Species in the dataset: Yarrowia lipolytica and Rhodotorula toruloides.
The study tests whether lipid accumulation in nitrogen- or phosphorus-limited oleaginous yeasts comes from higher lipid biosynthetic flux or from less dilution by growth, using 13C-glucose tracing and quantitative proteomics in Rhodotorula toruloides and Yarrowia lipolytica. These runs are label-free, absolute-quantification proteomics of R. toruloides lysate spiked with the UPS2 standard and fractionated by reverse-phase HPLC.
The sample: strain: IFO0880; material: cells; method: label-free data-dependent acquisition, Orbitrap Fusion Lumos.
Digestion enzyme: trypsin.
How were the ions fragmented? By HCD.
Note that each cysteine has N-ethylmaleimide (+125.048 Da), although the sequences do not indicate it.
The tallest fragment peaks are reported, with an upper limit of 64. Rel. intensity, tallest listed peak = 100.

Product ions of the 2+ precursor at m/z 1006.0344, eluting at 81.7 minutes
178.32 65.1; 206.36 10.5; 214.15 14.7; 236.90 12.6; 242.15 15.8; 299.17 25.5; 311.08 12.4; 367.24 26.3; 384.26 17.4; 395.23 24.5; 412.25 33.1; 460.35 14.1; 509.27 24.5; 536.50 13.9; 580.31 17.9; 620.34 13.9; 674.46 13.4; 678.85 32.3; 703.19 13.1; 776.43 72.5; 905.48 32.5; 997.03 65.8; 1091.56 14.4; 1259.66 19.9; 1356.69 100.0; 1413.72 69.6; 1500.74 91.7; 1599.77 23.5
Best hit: QLGLVSGPPAWEPVASFQK
Conf.: 99%
Calculated mass: 2010.0575 Da
Mass error: -1.6 ppm
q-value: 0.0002
Precursor neutral mass: 2010.054 Da
Assignments: y12+ at 1356.69; y14+ at 1500.74; y7+ at 776.43; y13+ at 1413.72; precursor-H2O++ at 997.03; b4+ at 412.25; y8+ at 905.48; y12++ at 678.85; b3+ at 299.17; b4-NH3+ at 395.23; y4+ at 509.27; y11+ at 1259.66; y5+ at 580.31; a4+ at 384.26; b2+ at 242.15; a2+ at 214.15; y9+ at 1091.56